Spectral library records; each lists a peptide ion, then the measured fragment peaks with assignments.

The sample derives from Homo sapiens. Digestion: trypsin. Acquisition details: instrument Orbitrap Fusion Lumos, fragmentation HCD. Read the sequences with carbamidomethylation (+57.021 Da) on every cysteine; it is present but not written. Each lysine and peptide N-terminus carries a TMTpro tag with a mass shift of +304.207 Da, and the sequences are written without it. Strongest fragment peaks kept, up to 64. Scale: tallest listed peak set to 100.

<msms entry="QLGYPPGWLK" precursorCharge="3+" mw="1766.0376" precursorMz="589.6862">
<mz_values>451.320 603.378 501.810 766.442 178.409 564.404 738.447 501.308 136.075 433.273 905.560 159.091 904.557 546.357 808.508 410.218 452.782 305.214 341.160 807.505 847.517 252.134 316.114 703.919 576.341 438.213 323.225 632.430 230.170 653.416 405.278 625.875 155.081 227.066 552.367 387.150 751.487 519.347 110.071 564.314 750.483 453.257 450.318 996.516 313.165 498.212 562.344 841.475 1002.614 845.488 774.540 675.407 388.288 1018.575 465.245 844.485 753.456 551.297 120.081 426.250 840.477 233.180 183.148 652.413</mz_values>
<intensity_values>100.0 83.4 82.5 75.0 68.8 59.0 48.1 42.3 38.8 34.2 30.2 29.3 24.7 19.3 18.5 16.7 15.6 14.7 13.9 13.4 13.3 13.2 11.7 11.6 11.3 10.9 10.9 10.4 10.2 9.0 8.9 7.9 7.8 7.8 7.7 7.2 6.9 6.1 6.0 6.0 5.8 5.5 5.5 5.2 5.2 5.0 4.9 4.9 4.8 4.8 4.5 4.4 4.1 4.1 4.0 4.0 3.9 3.8 3.8 3.7 3.6 3.6 3.5 3.5</intensity_values>
<annotation>"y1" "b3" "" "b4" "" "y2" "a4" "y6 2+" "immonium Y" "b1" "" "immonium W" "y5" "b2" "" "" "y5 2+" "intact tag" "int(PGW)" "y4" "" "int(PPG)" "" "" "" "int(PPGW)" "" "" "" "" "a1" "" "int(PG)" "" "" "" "" "" "" "" "y3" "" "" "" "" "" "" "" "" "b5-H2O" "" "" "" "" "" "" "" "int(PPGWL)" "" "" "" "" "" ""</annotation>
</msms>
Reliability: firm, 99%

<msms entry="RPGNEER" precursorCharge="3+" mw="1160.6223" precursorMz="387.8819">
<mz_values>701.320 178.407 175.119 304.161 604.268 444.289 503.759 269.124 501.250 415.744 115.087 398.167 112.087 503.258 351.164 500.750 158.092 684.294 178.413 547.247 116.071 322.241 587.242 231.161 365.220 495.248 305.214 698.337 157.108 675.361 283.153 433.204 304.230 494.243 287.135 530.220 492.236 370.172 704.357 286.151 300.180 527.209 368.199 429.742 215.126 306.199 697.339 683.310 598.362 155.081 703.356 804.403 140.082 416.294 307.197 480.265 670.344 227.102 351.223 113.071 845.395 641.289 850.411 500.251</mz_values>
<intensity_values>100.0 61.1 59.7 48.4 22.5 22.4 16.9 16.4 16.2 13.0 13.0 11.8 11.7 11.6 11.5 10.5 10.2 9.7 9.1 8.9 7.2 7.1 6.5 6.1 5.9 5.9 5.9 5.7 5.3 5.2 4.9 4.8 4.7 4.7 4.6 4.4 4.3 4.3 4.2 4.0 3.9 3.9 3.8 3.7 3.7 3.6 3.6 3.6 3.6 3.6 3.5 3.5 3.5 3.4 3.4 3.4 3.3 3.2 2.9 2.8 2.8 2.8 2.7 2.7</intensity_values>
<annotation>"y6" "" "y1" "y2" "y5" "" "" "int(PGN)" "" "" "" "int(PGNE)" "immonium R-NH3" "" "y6 2+" "" "y1-NH3" "y6-NH3" "" "y4" "" "" "y5-NH3" "b1 2+" "b4 2+" "" "intact tag" "" "y1-H2O" "" "" "y3" "" "" "y2-NH3" "y4-NH3" "" "" "" "y2-H2O" "" "int(PGNEE)" "" "b5 2+" "" "" "" "y6-H2O" "b3-NH3" "int(PG)" "" "" "" "" "" "" "" "" "" "" "" "" "" ""</annotation>
</msms>
Reliability: firm, 99%

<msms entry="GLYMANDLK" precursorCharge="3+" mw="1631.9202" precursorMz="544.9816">
<mz_values>638.383 451.320 769.424 475.320 564.404 178.409 136.076 679.431 619.352 840.460 610.389 793.473 1069.532 301.114 732.436 120.081 230.077 230.170 741.429 362.236 305.214 447.325 433.273 535.269 637.381 969.484 749.400 647.387 186.087 388.288 847.484 201.123 284.087 369.177 450.318 860.495 864.510 646.385 776.448 418.299 159.092 989.537 415.128 1052.503 532.342 258.108 351.166 432.154 474.317 233.180 202.082 775.463 175.090 603.379 317.127 954.503 310.180 212.066 574.389 461.304 267.116 385.215 591.356 538.351</mz_values>
<intensity_values>100.0 88.4 43.6 32.8 30.9 30.0 16.3 14.2 12.9 12.5 9.2 8.8 8.7 7.7 7.4 6.6 5.8 5.6 5.4 5.3 5.2 4.9 4.9 4.3 4.1 4.0 4.0 4.0 3.7 3.7 3.7 3.6 3.6 3.5 3.4 3.4 3.3 3.2 3.1 3.1 2.5 2.3 2.3 2.2 2.1 2.1 2.1 2.0 2.0 1.9 1.9 1.8 1.8 1.7 1.6 1.6 1.6 1.5 1.5 1.5 1.5 1.4 1.4 1.4</intensity_values>
<annotation>"b3" "y1" "b4" "b2" "y2" "" "immonium Y" "y3" "" "b5" "a3" "y4" "b7" "int(AND)" "" "" "int(ND)" "" "a4" "b1" "intact tag" "a2" "" "" "" "" "" "" "int(AN)" "" "y5-NH3" "" "" "" "" "" "y5" "" "y4-NH3" "" "" "" "" "b7-NH3" "" "" "" "int(MAND)" "" "" "int(ND-CO)" "y4-H2O" "" "" "int(MAN)" "b6" "" "" "" "" "" "" "" ""</annotation>
</msms>
Reliability: firm, 99%

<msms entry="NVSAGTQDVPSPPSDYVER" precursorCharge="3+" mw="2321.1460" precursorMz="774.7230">
<mz_values>1146.540 481.732 1077.548 676.395 605.358 865.404 733.416 962.456 518.326 566.293 834.464 178.406 530.273 244.093 1176.617 419.258 1049.488 402.162 178.412 433.206 384.151 175.119 345.140 521.761 329.696 1129.528 294.177 587.347 658.385 1128.530 768.351 157.097 539.279 408.730 417.244 472.760 185.092 227.066 945.431 816.453 367.212 473.199 490.331 394.733 648.400 397.171 1361.640 1360.636 212.103 962.524 1245.609 230.113 1388.717 417.737 167.081 1393.736 455.188 269.124 560.233 788.345 1060.529 659.302 159.076 806.469</mz_values>
<intensity_values>100.0 46.4 39.1 27.9 25.0 19.1 18.8 18.6 18.1 16.4 14.7 14.6 14.3 11.2 10.8 9.5 9.3 7.8 6.8 6.7 6.5 6.5 6.4 6.3 6.3 5.8 5.8 5.7 5.6 5.5 5.0 4.9 4.9 4.7 4.3 4.3 4.2 4.2 4.1 4.0 4.0 3.9 3.5 3.5 3.4 3.2 3.0 3.0 2.8 2.8 2.7 2.7 2.7 2.6 2.6 2.6 2.6 2.6 2.4 2.2 2.2 2.1 2.0 2.0</intensity_values>
<annotation>"y10" "y8 2+" "b8" "b4" "b3" "y7" "b5" "y8" "b2" "y4" "b6" "" "" "int(QD)" "b9" "b1" "y9" "int(GTQD)" "" "y7 2+" "" "y1" "int(TQD)" "" "" "y10-H2O iso1" "" "b3-H2O" "b4-H2O" "y10-H2O" "y6" "int(PS-CO)" "" "" "" "" "int(PS)" "" "y8-NH3" "b6-H2O" "" "" "a2" "" "a4" "int(PPSD)" "y12 iso1" "y12" "int(TQ-H2O)" "b7" "y11" "int(TQ)" "" "" "int(PS-H2O)" "" "" "" "int(PPSDY)" "" "b8-NH3" "int(PPSDYV)" "int(SA)" "a6"</annotation>
</msms>
Reliability: firm, 99%